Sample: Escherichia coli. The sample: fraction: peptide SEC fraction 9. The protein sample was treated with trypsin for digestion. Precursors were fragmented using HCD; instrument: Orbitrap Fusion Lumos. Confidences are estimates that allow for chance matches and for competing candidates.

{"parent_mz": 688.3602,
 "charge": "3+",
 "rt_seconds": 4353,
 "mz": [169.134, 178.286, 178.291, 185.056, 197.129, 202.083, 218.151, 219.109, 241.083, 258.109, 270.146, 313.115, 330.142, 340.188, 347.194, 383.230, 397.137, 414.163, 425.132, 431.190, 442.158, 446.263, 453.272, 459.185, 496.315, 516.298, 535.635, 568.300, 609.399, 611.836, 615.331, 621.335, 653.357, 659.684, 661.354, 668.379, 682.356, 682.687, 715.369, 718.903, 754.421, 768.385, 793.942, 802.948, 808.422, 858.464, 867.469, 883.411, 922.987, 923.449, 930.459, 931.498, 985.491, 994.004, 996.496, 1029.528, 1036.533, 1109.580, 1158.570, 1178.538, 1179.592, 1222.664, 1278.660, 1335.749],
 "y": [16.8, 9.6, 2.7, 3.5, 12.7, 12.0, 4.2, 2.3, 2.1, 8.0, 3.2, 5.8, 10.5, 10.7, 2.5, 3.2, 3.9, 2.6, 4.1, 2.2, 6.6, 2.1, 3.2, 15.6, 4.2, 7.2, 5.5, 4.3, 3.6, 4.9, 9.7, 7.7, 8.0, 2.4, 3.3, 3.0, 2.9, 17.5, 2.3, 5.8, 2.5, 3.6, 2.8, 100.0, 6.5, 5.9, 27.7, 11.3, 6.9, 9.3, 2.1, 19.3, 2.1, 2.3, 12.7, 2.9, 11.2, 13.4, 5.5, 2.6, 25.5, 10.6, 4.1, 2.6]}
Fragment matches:
802.948  y14 2+
867.469  y15 2+
931.498  y16 2+
682.687  p-NH3 3+
459.185  b4
1109.580  y9
996.496  y8
202.083  b2
883.411  y7
1222.664  y10
330.142  b3
653.357  y5
258.109  int(QE)
621.335  y16 3+
516.298  y4
922.987  y16-NH3 2+
442.158  b4-NH3
858.464  y15-H2O 2+
313.115  b3-NH3
718.903  y12 2+
611.836  y10 2+
496.315  int(PATIL)
1278.660  b12-NH3
609.399  int(PATILL)
768.385  y6
185.056  b2-NH3
270.146  int(PAT)
383.230  int(PATI)
668.379  y11 2+
682.356  p-H2O 3+
793.942  y14-H2O 2+
1335.749  y11
754.421  y13 2+
431.190  a4
Likeliest peptide: SNQEPATILLIDDHPMLR (0.99)
Modifications: none
Elemental formula: C89H147N25O29S
Precursor error: +3.4 ppm
Cleavages seen: 13 of 17
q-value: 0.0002
Protein: Nitrate/nitrite response regulator protein NarL (narL, P0AF30)
Protein's organism: Escherichia coli
Observed mass: 2062.059 Da